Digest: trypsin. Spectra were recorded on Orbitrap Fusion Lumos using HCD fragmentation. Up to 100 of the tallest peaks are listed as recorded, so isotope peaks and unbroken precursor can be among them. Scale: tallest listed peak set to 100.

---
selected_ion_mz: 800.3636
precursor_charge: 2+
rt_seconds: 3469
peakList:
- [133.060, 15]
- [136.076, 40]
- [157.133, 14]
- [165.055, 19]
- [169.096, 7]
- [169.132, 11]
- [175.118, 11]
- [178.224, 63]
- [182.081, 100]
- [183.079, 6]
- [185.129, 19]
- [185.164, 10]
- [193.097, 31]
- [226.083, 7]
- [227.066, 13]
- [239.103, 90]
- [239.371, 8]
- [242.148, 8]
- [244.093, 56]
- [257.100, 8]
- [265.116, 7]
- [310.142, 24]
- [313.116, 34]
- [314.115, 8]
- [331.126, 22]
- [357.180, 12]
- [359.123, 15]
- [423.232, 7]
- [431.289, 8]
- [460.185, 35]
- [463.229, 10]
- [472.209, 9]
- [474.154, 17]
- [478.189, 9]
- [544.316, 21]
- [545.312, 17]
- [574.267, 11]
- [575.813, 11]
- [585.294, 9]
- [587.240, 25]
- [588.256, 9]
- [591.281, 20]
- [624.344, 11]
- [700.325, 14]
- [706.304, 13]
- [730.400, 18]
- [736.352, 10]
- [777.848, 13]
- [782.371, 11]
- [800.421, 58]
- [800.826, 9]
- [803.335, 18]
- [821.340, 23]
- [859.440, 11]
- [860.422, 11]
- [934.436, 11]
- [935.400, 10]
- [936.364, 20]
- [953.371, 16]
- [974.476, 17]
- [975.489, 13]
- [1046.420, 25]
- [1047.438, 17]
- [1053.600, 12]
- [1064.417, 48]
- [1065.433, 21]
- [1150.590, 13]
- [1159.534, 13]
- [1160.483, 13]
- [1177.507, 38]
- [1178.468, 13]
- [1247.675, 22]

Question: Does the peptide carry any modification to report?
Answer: No.

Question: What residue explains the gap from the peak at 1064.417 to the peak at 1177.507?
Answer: The residue mass of leucine or isoleucine (L/I) is 113.084, which matches the gap of 113.090.

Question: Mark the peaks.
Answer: 182.081: y1 +Y, 239.103: y2 +G, 310.142: y3 +A, 423.232: y4 +L, 244.093: b2 +DQ, 331.126: b3 +S, 478.189: b4 +F, 591.281: b5 +L, 706.304: b6 +D, 821.340: b7 +D, 936.364: b8 +D, 1064.417: b9 +Q, 1177.507: b10 +L, 226.083: b2-H2O, 227.066: b2-NH3, 313.116: b3-H2O, 460.185: b4-H2O, 803.335: b7-H2O, 1046.420: b9-H2O, 1160.483: b10-NH3, 157.133: int. LA-CO, 185.129: int. LA, 357.180: int. DQL, 359.123: int. DDQ, 472.209: int. DDQL, 136.076: Imm-Y

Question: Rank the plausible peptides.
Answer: DQSFLDDDQLLAGY
Confidence: high, 99%
Lower-ranked matches: n/a